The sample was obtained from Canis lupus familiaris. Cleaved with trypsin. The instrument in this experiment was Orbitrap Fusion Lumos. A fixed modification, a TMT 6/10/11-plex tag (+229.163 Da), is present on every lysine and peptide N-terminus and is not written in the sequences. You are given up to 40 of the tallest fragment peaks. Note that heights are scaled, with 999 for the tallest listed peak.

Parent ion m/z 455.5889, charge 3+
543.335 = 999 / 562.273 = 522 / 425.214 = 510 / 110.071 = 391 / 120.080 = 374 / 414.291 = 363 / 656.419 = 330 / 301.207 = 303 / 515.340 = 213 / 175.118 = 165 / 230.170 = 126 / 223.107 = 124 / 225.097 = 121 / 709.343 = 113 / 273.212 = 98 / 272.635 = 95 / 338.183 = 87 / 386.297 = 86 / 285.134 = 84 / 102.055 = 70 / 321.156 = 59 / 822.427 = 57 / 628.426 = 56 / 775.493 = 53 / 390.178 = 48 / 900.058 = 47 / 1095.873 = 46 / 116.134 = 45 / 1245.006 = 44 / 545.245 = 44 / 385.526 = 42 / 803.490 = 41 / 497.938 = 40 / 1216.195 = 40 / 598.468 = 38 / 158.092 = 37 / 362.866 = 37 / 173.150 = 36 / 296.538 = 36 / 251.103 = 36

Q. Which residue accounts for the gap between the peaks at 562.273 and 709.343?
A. The separation is 147.070, consistent with phenylalanine (F) at residue mass 147.068.

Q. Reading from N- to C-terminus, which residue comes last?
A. Arginine (R).

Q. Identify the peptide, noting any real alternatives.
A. AIELFHSYR
Est. probability: 99%

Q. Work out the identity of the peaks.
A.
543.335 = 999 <b3> / 562.273 = 522 <y4> / 425.214 = 510 <y3> / 110.071 = 391 <immonium H> / 120.080 = 374 <immonium F> / 414.291 = 363 <b2> / 656.419 = 330 <b4> / 301.207 = 303 <b1> / 515.340 = 213 <a3> / 175.118 = 165 <y1> / 230.170 = 126 <cleaved tag> / 223.107 = 124 <internal SY-28> / 225.097 = 121 <internal HS> / 709.343 = 113 <y5> / 273.212 = 98 <a1> / 272.635 = 95 <y4-18^2+> / 338.183 = 87 <y2> / 386.297 = 86 <a2> / 285.134 = 84 <internal FH> / 102.055 = 70 <immonium E> / 321.156 = 59 <y2-17> / 822.427 = 57 <y6> / 628.426 = 56 <a4> / 775.493 = 53 <a5> / 390.178 = 48 <?> / 900.058 = 47 <?> / 1095.873 = 46 <?> / 116.134 = 45 <?> / 1245.006 = 44 <?> / 545.245 = 44 <y4-17> / 385.526 = 42 <?> / 803.490 = 41 <b5> / 497.938 = 40 <?> / 1216.195 = 40 <?> / 598.468 = 38 <?> / 158.092 = 37 <y1-17> / 362.866 = 37 <?> / 173.150 = 36 <?> / 296.538 = 36 <?> / 251.103 = 36 <internal SY>

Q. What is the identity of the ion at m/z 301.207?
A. m/z 301.207 is labelled b1, which refers to the first residue (A), charge 1+.

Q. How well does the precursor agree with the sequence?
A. The calculated m/z comes out at 455.5890, for an error of -0.2 ppm.

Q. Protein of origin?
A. Tyrosine-protein phosphatase non-receptor type 9 (PTPN9, A0A8I3P9N4), residues 234 to 242 (not unique: other genes encoding it, 3).

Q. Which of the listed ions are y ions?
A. y1, y2, y3, y4, y5 and y6.